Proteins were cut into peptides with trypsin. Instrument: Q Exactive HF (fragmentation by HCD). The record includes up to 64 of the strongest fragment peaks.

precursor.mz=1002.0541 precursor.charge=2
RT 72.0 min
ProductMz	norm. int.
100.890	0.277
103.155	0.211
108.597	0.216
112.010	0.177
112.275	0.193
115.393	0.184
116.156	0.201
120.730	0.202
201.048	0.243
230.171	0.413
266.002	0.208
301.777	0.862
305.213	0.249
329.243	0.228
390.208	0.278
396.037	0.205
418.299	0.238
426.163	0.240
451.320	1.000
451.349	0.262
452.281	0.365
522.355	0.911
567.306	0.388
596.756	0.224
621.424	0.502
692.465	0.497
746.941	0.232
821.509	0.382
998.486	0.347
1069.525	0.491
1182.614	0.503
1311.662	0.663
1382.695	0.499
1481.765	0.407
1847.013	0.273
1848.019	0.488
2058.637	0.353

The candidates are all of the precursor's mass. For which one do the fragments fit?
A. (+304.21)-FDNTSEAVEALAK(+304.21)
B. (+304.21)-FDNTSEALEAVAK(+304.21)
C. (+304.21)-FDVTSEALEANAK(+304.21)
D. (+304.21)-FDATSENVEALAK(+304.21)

Result: B, (+304.21)-FDNTSEALEAVAK(+304.21).

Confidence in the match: 99%
Assignments:
y1: 451.320
b1: 452.281
y2: 522.355
b2: 567.306
y3: 621.424
y4: 692.465
y5: 821.509
b6: 998.486
b7: 1069.525
b8: 1182.614
b9: 1311.662
b10: 1382.695
b11: 1481.765